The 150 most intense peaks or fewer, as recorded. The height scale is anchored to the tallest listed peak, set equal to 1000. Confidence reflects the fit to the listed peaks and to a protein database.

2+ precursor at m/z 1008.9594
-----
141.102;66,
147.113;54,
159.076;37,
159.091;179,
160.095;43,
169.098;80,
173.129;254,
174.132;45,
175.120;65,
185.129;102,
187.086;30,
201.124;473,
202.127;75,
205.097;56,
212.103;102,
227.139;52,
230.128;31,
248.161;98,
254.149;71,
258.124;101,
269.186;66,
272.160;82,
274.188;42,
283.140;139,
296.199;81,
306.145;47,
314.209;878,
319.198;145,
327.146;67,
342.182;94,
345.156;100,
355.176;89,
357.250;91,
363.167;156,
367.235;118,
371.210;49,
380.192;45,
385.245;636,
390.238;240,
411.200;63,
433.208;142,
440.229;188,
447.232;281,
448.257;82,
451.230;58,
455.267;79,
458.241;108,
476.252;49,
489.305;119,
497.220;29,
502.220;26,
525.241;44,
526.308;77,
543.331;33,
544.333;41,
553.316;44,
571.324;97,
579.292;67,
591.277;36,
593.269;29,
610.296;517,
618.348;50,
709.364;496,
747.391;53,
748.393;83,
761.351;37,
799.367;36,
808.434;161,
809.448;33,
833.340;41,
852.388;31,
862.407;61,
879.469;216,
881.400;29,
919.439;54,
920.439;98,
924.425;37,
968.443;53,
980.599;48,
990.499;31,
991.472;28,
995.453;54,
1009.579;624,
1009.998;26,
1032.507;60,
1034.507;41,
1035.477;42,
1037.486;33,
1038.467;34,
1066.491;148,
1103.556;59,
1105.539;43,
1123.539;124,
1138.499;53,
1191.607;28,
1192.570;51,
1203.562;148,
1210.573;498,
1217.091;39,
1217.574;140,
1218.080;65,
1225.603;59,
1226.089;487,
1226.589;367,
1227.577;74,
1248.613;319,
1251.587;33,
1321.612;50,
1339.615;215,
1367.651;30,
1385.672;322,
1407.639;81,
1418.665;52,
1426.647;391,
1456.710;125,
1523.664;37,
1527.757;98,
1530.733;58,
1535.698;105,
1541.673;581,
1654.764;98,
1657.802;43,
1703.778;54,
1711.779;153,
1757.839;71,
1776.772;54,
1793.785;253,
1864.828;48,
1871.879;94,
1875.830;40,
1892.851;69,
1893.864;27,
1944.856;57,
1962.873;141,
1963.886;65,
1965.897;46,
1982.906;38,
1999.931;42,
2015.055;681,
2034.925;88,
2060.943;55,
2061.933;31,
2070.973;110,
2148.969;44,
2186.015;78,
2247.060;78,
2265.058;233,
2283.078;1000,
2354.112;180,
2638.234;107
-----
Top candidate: SAFGLDSESDEAVVYGGTGR
Est. probability: 0.99
PTMs: none
Precursor mass error: -1.5 ppm
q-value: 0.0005
Observed mass: 2015.904 Da
Cleavage: one end was not made by the enzyme
Order not shown by the fragments: S1-A2, D10-E11, G16-G19
Matched peaks: 175.12 -> y1+; 447.23 -> y5+; 610.30 -> y6+; 709.36 -> y7+; 808.43 -> y8+; 879.47 -> y9+; 1123.54 -> y11+; 1210.57 -> y12+; 1339.62 -> y13+; 1426.65 -> y14+; 1541.67 -> y15+; 1654.76 -> y16+; 1711.78 -> y17+; 159.08 -> b2+; 306.15 -> b3+; 363.17 -> b4+; 476.25 -> b5+; 591.28 -> b6+; 1407.64 -> b14+; 593.27 -> y6-NH3+; 990.50 -> y10-H2O+; 1105.54 -> y11-H2O+; 1192.57 -> y12-H2O+; 1321.61 -> y13-H2O+; 1523.66 -> y15-H2O+; 345.16 -> b4-H2O+; 458.24 -> b5-H2O+; 448.26 -> a5+; 433.21 -> internal-FGLD

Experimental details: Sample species: Streptomyces rimosus subsp. rimosus. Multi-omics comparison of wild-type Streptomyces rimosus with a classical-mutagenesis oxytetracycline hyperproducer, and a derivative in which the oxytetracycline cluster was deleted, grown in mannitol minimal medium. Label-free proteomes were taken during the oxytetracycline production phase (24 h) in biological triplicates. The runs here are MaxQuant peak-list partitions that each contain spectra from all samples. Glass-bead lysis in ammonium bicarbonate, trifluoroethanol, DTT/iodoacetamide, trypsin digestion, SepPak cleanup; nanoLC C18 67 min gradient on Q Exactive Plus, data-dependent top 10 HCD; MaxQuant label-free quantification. Experimental condition: material: cells. Proteolysis: trypsin. These are deconvoluted peaks, so an ion of higher charge, the precursor included, can appear at its 1+ m/z.